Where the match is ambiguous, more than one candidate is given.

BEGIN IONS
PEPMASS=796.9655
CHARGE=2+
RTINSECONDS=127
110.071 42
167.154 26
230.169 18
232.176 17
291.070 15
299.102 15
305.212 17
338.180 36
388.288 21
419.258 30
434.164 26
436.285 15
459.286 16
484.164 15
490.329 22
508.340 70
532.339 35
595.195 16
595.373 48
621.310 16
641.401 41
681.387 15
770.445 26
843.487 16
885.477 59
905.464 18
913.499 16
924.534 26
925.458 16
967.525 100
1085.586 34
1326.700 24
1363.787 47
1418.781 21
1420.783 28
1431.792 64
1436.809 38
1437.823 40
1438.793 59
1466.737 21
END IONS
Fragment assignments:
508.340,y2 +GK(+304.21)
595.373,y3 +S
924.534,y6 +SEI
419.258,b1 +(+304.21)-N
532.339,b2 +L
885.477,b5 +HSE
1085.586,b7 +IS
490.329,y2-H2O
641.401,a3
338.180,int(LHS)
110.071,imm H
305.212,cleaved tag
What it could be: {"(+304.21)-NLHSEISGK(+304.21)": "99%"}
Elemental formula: C57[13C]14H119N15[15N]4O21; Calculated monoisotopic mass: 1591.9179 Da; Mass error: -0.9 ppm; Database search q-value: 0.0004; Protein: Desmoplakin (DSP, P15924); Protein positions: 932-940; Measured neutral mass: 1591.916 Da

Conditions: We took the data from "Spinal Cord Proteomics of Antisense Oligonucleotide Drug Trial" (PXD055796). Organism of origin: Homo sapiens. Sample details: run type: fraction series; material: spinal cord tissue; extract: high-pH reversed-phase peptide fraction; fraction: 86. Peptides were produced with trypsin as the protease. Acquisition: HCD on Orbitrap Astral.